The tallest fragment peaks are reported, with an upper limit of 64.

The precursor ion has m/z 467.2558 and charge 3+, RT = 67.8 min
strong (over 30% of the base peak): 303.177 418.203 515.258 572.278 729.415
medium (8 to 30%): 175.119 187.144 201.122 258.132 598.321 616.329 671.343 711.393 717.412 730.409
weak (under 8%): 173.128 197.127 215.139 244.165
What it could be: {"KEVTASLVGPDAGR": "high"}
PTMs: none
Chemical formula: C59H102N18O21
Monoisotopic mass: 1398.7467 Da
Explained intensity: 82%
Bond coverage: 7 of 13
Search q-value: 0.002
Precursor neutral mass: 1398.746 Da
Termini: one end was not made by the enzyme
Order not shown by the fragments: K1-S6, A12-G13
Ions assigned: y6 = 572.278, y3 = 303.177, y4 = 418.203, b7 = 729.415, y5 = 515.258, b6-H2O = 598.321, b6 = 616.329, y5++ = 258.132, y1 = 175.119, y7 = 671.343, int(VT) = 201.122, int(VT-CO) = 173.128

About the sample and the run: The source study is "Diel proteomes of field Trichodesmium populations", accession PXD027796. Hand-picked colonies rinsed in filtered seawater, collected on 0.2 µm filters and flash frozen; SDS protein extraction, tube-gel trypsin digestion; 4 h C18 nanoLC gradient on a Q Exactive HF, MS1 m/z 380-1280, data-dependent acquisition. Experimental condition: organism: Trichodesmium; material: colonies of mixed morphology; setting: open ocean surface, subtropical Atlantic; extract: SDS protein extract, tryptic digest. Proteins were cut into peptides with trypsin. Run on Q Exactive HF.